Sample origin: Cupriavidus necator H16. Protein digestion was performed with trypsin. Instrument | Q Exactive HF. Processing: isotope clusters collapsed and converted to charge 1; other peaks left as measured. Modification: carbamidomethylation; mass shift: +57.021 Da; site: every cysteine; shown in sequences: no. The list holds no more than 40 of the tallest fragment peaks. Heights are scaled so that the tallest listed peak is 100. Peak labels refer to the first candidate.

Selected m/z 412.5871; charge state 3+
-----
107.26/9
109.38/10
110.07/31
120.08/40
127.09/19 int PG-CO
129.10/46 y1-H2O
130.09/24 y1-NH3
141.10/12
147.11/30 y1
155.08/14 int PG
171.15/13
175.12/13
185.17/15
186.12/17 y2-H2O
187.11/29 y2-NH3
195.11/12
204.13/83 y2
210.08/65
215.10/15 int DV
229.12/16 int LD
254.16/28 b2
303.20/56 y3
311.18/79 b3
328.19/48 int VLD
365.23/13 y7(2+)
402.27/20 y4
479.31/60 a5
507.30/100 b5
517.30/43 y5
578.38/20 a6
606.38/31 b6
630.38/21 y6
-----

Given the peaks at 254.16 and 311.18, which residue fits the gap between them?
The observed gap, 57.02, agrees with the residue mass of glycine (G), 57.02.

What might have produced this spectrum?
RPGPVVLDVVGK, 99%

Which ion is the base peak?
The ion at m/z 507.30 is b5, corresponding to the first 5 residues (RPGPV), charge 1+.